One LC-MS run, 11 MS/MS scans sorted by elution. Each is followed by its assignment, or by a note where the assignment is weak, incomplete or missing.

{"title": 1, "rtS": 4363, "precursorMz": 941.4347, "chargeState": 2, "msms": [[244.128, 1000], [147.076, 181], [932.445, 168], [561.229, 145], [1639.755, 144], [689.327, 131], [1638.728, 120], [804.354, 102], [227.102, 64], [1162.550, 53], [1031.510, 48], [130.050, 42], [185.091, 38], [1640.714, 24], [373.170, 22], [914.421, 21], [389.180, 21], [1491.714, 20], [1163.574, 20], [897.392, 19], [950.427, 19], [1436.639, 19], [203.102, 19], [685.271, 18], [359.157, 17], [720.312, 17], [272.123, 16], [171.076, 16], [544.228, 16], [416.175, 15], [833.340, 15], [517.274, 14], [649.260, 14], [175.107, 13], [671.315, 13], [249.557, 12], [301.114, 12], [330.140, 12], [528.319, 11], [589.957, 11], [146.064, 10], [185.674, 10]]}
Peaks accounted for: 147.076 (y1), 244.128 (y2), 359.157 (y3), 416.175 (y4), 544.228 (y5), 804.354 (y7), 932.445 (y8), 1031.510 (y9), 1162.550 (y10), 203.102 (b2), 720.312 (b7), 950.427 (b9), 1638.728 (b15), 130.050 (y1-NH3), 227.102 (y2-NH3), 914.421 (y8-H2O), 185.091 (b2-H2O), 272.123 (b3-H2O), 373.170 (b4-H2O), 833.340 (b8-H2O), 175.107 (a2), 301.114 (int(QGD)), 330.140 (int(SNQ)), 389.180 (int(PYQ)), 517.274 (int(KPYQ)), 561.229 (int(PYQGD))
Possible identities:
  TTSTSNQMVKPYQGDPQ (prob. 99%)
Chemical formula: C78H124N22O30S

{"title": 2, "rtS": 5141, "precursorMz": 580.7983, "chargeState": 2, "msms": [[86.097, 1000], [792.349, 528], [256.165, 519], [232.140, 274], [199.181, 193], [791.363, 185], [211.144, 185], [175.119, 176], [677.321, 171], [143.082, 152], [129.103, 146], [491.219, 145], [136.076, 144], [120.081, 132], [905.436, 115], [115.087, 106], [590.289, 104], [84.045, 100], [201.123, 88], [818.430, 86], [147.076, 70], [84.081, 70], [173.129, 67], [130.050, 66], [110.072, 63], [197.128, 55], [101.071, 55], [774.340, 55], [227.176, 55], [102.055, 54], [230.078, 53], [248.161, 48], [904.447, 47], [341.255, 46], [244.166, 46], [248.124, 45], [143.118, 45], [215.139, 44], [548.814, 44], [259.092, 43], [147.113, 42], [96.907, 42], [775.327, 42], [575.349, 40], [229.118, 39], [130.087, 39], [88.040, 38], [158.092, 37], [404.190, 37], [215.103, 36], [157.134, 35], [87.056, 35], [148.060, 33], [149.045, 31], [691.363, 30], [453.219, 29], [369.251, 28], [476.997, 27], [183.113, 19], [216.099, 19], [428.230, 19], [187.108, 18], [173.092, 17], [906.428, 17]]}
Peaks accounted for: 175.119 (y1), 232.140 (y2), 404.190 (y4), 491.219 (y5), 590.289 (y6), 677.321 (y7), 792.349 (y8), 905.436 (y9), 453.219 (y9²⁺), 143.082 (b2), 256.165 (b3), 369.251 (b4), 158.092 (y1-NH3), 774.340 (y8-H2O), 775.327 (y8-NH3), 115.087 (a2), 341.255 (a4), 187.108 (int(SV)), 199.181 (int(LI-CO)), 201.123 (int(IN[Deamidated]-CO)), 227.176 (int(LI)), 229.118 (int(IN[Deamidated])), 230.078 (int(GDG)), 86.097 (Imm-L/I), 88.040 (Imm-D)
Possible identities:
  AALIN[Deamidated]SVSGDGR (prob. 99%)
Chemical formula: C47H81N15O19

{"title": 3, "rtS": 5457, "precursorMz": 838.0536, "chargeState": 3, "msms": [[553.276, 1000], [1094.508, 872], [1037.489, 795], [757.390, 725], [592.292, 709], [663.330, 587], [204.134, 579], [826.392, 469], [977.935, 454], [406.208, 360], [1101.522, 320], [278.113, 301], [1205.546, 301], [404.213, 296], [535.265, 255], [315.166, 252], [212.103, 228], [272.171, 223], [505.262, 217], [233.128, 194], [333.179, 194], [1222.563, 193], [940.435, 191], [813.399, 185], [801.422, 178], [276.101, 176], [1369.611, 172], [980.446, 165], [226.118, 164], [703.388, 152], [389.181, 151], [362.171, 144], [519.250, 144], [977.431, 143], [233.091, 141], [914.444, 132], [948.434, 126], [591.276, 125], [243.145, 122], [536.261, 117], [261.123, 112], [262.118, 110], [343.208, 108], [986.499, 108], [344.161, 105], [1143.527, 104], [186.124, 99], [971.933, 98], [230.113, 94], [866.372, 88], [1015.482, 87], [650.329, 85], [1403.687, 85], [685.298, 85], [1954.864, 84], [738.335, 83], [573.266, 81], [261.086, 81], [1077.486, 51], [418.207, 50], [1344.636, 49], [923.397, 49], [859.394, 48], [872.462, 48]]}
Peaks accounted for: 204.134 (y2), 333.179 (y3), 404.213 (y4), 505.262 (y5), 592.292 (y6), 663.330 (y7), 826.392 (y8), 940.435 (y9), 1037.489 (y10), 519.250 (y10²⁺), 1094.508 (y11), 1222.563 (y12), 1369.611 (y13), 685.298 (y13²⁺), 980.446 (y18²⁺), 278.113 (b2), 406.208 (b3), 553.276 (b4), 650.329 (b5), 813.399 (b6), 914.444 (b7), 1015.482 (b8), 738.335 (b12²⁺), 186.124 (y2-H2O), 315.166 (y3-H2O), 1077.486 (y11-NH3), 1205.546 (y12-NH3), 971.933 (y18-NH3²⁺), 261.086 (b2-NH3), 389.181 (b3-NH3), 535.265 (b4-H2O), 212.103 (int(PN)), 230.113 (int(TQ)), 233.128 (int(PY-CO)), 243.145 (int(NK)), 261.123 (int(PY)), 276.101 (int(QM[Oxidation])), 344.161 (int(PYT-H2O)), 362.171 (int(PYT)), 591.276 (int(PYTTQ))
Possible identities:
  YNKFPYTTQM[Oxidation]QGPNYASTAEGK (prob. 99%)
Chemical formula: C111H162N28O37S

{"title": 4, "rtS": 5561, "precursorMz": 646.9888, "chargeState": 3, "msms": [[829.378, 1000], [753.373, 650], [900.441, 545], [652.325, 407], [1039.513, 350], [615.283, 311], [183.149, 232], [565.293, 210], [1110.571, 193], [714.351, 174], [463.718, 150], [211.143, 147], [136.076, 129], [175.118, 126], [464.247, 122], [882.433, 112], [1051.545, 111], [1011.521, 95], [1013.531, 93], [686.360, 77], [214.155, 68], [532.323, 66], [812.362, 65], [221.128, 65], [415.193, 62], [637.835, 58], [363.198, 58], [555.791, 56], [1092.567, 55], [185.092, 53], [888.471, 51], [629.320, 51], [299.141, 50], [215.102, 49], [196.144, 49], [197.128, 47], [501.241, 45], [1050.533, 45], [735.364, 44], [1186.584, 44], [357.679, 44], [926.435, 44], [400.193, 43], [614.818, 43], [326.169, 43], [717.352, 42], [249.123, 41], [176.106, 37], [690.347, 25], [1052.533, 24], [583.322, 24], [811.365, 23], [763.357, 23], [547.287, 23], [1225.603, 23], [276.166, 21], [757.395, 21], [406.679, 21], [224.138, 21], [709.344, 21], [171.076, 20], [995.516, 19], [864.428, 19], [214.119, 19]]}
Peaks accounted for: 276.166 (y2), 363.198 (y3), 464.247 (y4), 565.293 (y5), 652.325 (y6), 753.373 (y7), 900.441 (y8), 1013.531 (y9), 1110.571 (y10), 555.791 (y10²⁺), 1225.603 (y11), 400.193 (b3), 501.241 (b4), 615.283 (b5), 714.351 (b6), 357.679 (b6²⁺), 829.378 (b7), 415.193 (b7²⁺), 926.435 (b8), 463.718 (b8²⁺), 1039.513 (b9), 1186.584 (b10), 547.287 (y5-H2O), 735.364 (y7-H2O), 882.433 (y8-H2O), 995.516 (y9-H2O), 1092.567 (y10-H2O), 299.141 (b5-H2O²⁺), 811.365 (b7-H2O), 406.679 (b7-NH3²⁺), 686.360 (a6), 1011.521 (a9), 183.149 (int(PL-CO)), 211.143 (int(PL)), 214.119 (int(NV)), 215.102 (int(VD)), 221.128 (int(FT-CO)), 249.123 (int(FT)), 326.169 (int(DPL))
Possible identities:
  RENTNVDPLFTSTTSSR[Methyl] (prob. 55%)

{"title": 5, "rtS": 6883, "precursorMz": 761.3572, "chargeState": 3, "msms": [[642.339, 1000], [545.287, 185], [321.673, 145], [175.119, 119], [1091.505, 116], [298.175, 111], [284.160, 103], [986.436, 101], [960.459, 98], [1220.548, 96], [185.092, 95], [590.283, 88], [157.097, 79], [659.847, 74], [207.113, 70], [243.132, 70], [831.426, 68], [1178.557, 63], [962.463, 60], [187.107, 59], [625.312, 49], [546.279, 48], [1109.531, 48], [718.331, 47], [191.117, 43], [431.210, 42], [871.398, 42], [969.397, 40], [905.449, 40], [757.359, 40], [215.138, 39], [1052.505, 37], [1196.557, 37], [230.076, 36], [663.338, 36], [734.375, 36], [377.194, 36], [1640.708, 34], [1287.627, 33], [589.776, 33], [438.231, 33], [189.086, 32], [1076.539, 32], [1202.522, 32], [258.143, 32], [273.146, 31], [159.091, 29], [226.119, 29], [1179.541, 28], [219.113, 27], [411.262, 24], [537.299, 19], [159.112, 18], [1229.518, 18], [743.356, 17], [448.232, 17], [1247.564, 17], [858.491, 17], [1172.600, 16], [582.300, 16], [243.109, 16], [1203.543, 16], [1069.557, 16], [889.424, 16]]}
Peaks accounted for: 175.119 (y1), 377.194 (y3), 448.232 (y4), 545.287 (y5), 273.146 (y5²⁺), 642.339 (y6), 321.673 (y6²⁺), 757.359 (y7), 871.398 (y8), 986.436 (y9), 185.092 (b2), 298.175 (b3), 411.262 (b4), 734.375 (b7), 905.449 (b9), 1052.505 (b10), 1109.531 (b11), 1196.557 (b12), 431.210 (y4-NH3), 625.312 (y6-NH3), 969.397 (y9-NH3), 1178.557 (b12-H2O), 1179.541 (b12-NH3), 589.776 (b12-H2O²⁺), 590.283 (b12-NH3²⁺), 157.097 (a2), 159.112 (int(SV-CO)), 187.107 (int(SV)), 215.138 (int(IE-CO)), 230.076 (int(DN)), 243.132 (int(IE))
Possible identities:
  SPLIEGHGNFGSVDNDPPAAMR as its M+1 isotope (prob. 90%)
Chemical formula: C97H149N29O33S

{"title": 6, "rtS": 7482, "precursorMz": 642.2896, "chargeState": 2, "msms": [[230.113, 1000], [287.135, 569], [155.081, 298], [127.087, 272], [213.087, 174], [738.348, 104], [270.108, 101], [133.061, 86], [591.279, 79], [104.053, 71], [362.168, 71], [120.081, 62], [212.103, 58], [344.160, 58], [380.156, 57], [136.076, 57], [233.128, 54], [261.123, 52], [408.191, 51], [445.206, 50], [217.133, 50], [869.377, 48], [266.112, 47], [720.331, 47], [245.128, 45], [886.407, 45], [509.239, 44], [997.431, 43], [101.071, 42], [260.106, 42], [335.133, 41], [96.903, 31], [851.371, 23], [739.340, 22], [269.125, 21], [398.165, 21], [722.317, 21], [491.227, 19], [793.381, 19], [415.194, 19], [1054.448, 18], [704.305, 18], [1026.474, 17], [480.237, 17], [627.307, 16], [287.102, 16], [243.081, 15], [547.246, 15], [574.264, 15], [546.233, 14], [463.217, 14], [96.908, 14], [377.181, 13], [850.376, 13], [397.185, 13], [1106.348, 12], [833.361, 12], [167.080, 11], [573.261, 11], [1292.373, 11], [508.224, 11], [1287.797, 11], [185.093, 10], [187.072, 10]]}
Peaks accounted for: 133.061 (y1), 230.113 (y2), 287.135 (y3), 415.194 (y4), 546.233 (y5), 245.128 (b2), 408.191 (b3), 509.239 (b4), 738.348 (b6), 869.377 (b7), 212.103 (y2-H2O), 213.087 (y2-NH3), 269.125 (y3-H2O), 270.108 (y3-NH3), 397.185 (y4-H2O), 398.165 (y4-NH3), 491.227 (b4-H2O), 720.331 (b6-H2O), 851.371 (b7-H2O), 217.133 (a2), 127.087 (int(GP-CO)), 155.081 (int(GP)), 233.128 (int(PY-CO)), 260.106 (int(QM)), 261.123 (int(PY)), 344.160 (int(PYT-H2O)), 362.168 (int(PYT)), 463.217 (int(PYTT)), 591.279 (int(PYTTQ)), 722.317 (int(PYTTQM)), 101.071 (Imm-Q), 104.053 (Imm-M), 120.081 (Imm-F), 136.076 (Imm-Y)
Possible identities:
  FPYTTQMQGPN (prob. 99%)
Chemical formula: C57H82N14O18S

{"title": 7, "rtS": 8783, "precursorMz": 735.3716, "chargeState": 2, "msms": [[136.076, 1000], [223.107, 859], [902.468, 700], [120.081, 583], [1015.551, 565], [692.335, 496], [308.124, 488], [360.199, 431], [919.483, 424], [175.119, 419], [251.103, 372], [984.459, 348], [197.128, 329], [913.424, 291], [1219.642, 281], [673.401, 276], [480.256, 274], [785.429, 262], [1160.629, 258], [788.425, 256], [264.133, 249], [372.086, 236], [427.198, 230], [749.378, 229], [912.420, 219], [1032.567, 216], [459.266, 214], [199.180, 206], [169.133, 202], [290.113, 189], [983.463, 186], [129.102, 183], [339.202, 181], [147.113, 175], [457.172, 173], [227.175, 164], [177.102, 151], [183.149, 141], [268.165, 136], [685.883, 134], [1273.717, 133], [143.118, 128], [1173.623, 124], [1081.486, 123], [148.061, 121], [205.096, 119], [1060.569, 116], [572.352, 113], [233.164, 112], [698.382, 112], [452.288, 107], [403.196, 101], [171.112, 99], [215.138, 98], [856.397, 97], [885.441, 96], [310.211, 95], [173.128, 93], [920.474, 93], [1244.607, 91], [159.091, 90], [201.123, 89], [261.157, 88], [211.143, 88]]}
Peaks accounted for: 175.119 (y1), 360.199 (y3), 459.266 (y4), 572.352 (y5), 673.401 (y6), 788.425 (y7), 902.468 (y8), 1015.551 (y9), 1219.642 (y11), 251.103 (b2), 308.124 (b3), 885.441 (y8-NH3), 290.113 (b3-H2O), 223.107 (a2), 177.102 (int(GF-CO)), 197.128 (int(TL-H2O)), 205.096 (int(GF)), 215.138 (int(TL)), 233.164 (int(FL-CO)), 261.157 (int(FL)), 120.081 (Imm-F), 136.076 (Imm-Y)
Possible identities:
  SYGFLNDTLVGQR (prob. 99%)
Chemical formula: C65H100N18O21

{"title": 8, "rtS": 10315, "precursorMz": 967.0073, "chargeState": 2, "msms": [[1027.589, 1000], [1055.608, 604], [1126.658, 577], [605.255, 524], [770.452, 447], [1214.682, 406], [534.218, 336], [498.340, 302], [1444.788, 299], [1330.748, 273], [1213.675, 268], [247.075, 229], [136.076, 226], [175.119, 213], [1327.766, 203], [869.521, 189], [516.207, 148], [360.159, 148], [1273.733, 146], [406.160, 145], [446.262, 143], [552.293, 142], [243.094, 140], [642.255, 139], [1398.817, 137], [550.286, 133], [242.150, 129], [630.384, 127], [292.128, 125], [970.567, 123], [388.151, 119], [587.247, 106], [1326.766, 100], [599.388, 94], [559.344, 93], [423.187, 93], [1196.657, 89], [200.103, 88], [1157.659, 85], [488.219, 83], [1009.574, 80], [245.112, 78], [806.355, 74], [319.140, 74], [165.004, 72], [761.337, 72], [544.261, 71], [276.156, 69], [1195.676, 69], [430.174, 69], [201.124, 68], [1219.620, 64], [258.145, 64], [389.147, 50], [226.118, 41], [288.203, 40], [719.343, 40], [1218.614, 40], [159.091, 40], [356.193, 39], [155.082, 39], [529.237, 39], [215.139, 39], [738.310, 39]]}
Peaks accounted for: 175.119 (y1), 288.203 (y2), 498.340 (y4), 599.388 (y5), 770.452 (y7), 869.521 (y8), 970.567 (y9), 1027.589 (y10), 1126.658 (y11), 1273.733 (y12), 1330.748 (y13), 1444.788 (y14), 247.075 (b2), 360.159 (b3), 488.219 (b4), 806.355 (b7), 1009.574 (y10-H2O), 642.255 (b6-NH3), 201.124 (int(TV)), 242.150 (int(IQ)), 258.145 (int(VGT)), 319.140 (int(NGF)), 356.193 (int(IQN))
Possible identities:
  MDIQNGFVGTVGNTPLIR as its M+1 isotope (prob. 99%)
Chemical formula: C84H138N24O26S

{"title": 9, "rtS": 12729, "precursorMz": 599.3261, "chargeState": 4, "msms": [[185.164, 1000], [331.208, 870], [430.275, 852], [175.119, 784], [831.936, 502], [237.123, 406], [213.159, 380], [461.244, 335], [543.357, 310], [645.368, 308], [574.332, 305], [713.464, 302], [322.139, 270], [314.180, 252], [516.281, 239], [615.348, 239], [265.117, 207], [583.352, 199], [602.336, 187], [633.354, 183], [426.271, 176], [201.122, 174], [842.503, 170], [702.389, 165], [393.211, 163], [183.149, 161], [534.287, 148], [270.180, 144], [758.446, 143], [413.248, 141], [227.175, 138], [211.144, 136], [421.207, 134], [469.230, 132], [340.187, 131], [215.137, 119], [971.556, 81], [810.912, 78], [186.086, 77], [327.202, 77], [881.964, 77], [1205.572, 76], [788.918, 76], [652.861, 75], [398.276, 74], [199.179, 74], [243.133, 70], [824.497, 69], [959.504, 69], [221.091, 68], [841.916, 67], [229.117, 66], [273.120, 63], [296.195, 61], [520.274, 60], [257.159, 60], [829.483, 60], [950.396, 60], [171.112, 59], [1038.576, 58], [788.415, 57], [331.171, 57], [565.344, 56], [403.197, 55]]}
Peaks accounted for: 175.119 (y1), 331.208 (y3), 430.275 (y4), 543.357 (y5), 713.464 (y7), 842.503 (y8), 602.336 (y11²⁺), 652.861 (y12²⁺), 702.389 (y13²⁺), 788.415 (y15²⁺), 831.936 (y16²⁺), 959.504 (y19²⁺), 213.159 (b2), 534.287 (b5), 633.354 (b6), 257.159 (y2-NH3), 314.180 (y3-NH3), 413.248 (y4-NH3), 583.352 (y6-NH3), 824.497 (y8-H2O), 296.195 (b3-H2O), 516.281 (b5-H2O), 615.348 (b6-H2O), 185.164 (a2), 171.112 (int(IG)), 183.149 (int(PI-CO)), 201.122 (int(VT)), 211.144 (int(PI)), 215.137 (int(EI-CO)), 221.091 (int(YG)), 237.123 (int(TY-CO)), 243.133 (int(EI)), 265.117 (int(TY)), 270.180 (int(GLV)), 322.139 (int(TYG)), 327.202 (int(GLVG)), 421.207 (int(VTYG)), 788.918 (y15²⁺+i)
Possible identities:
  LVTYGVVSGDVTPIEEIGLVGVR with a sodium ion in place of a proton (+21.982 Da); the site is not settled (prob. 90%)

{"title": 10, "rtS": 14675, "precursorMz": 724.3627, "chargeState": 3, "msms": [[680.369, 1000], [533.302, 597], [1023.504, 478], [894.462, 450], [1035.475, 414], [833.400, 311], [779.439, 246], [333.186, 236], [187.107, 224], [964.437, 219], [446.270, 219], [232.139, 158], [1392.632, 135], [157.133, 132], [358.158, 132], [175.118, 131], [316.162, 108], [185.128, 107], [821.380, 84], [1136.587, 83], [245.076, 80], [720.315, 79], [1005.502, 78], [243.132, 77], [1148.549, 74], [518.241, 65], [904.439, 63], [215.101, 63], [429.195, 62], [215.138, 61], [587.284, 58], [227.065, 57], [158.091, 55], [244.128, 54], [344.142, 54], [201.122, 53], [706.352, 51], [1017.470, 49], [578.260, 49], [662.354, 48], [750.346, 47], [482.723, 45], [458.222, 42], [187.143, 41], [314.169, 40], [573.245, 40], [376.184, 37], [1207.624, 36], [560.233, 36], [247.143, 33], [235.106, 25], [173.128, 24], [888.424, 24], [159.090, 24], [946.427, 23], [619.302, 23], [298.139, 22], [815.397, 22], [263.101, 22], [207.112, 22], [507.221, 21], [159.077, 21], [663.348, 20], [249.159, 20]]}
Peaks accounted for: none
Possible identities: none found

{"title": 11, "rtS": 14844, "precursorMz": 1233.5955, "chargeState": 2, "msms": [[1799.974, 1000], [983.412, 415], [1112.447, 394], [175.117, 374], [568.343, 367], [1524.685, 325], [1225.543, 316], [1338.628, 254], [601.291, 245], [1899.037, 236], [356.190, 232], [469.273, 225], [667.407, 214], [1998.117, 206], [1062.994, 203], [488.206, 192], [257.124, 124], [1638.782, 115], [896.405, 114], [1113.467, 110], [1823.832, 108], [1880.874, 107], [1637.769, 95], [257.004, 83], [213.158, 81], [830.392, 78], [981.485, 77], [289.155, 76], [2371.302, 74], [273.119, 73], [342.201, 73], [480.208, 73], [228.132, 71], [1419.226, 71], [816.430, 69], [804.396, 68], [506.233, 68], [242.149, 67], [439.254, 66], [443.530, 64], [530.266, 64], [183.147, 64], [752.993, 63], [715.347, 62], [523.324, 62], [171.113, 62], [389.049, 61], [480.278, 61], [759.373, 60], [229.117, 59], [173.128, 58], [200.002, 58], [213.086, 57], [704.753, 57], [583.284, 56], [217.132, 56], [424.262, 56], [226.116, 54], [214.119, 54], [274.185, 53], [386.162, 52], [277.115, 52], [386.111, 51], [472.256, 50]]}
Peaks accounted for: none
Possible identities: not identified

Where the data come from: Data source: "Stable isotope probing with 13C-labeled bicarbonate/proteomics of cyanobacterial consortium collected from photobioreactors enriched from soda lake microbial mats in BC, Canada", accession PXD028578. Species of origin: Phormidium sp. OSCR. Recorded for this sample: material: cell pellet; treatment: 13C-bicarbonate (2% 13C); setting: stirred photobioreactor, 16:8 h light:dark. Protease for the digest: trypsin. Acquisition details: instrument Q Exactive, fragmentation HCD.